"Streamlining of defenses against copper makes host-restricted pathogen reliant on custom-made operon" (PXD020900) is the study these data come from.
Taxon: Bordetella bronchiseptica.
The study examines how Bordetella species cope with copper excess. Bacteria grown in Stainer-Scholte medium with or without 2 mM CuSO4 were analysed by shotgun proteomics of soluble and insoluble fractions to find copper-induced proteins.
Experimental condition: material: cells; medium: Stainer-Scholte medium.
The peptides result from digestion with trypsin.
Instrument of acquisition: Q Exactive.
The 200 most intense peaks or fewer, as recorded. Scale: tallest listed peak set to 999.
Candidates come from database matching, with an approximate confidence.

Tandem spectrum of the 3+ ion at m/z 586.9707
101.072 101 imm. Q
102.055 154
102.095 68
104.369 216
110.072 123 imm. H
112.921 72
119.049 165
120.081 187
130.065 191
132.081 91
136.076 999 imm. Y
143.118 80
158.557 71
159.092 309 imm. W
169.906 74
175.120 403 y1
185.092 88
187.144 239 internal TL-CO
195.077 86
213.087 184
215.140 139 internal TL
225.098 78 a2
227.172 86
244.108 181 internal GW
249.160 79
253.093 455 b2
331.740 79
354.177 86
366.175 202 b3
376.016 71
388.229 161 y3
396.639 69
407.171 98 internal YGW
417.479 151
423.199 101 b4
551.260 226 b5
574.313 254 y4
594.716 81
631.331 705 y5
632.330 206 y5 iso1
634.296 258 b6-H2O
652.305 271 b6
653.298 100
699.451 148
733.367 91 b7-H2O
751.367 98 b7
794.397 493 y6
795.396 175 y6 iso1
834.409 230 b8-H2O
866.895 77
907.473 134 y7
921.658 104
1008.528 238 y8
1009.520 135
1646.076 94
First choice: DHLGQTVTLYGWVNR
Chance of being right: 99%
Modifications: none
Chemical formula: C79H119N23O23
Calculated monoisotopic mass: 1757.8849 Da
Precursor mass error: +3.0 ppm
Cleavages seen: 12 of 14
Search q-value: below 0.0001
Source protein: Aspartate--tRNA(Asp/Asn) ligase (aspS, Q7WR42)
Residues: 12-26
Taxon: Bordetella bronchiseptica
Neutral mass: 1757.890 Da
Order not fixed by the main ion series: D1-H2, V13-N14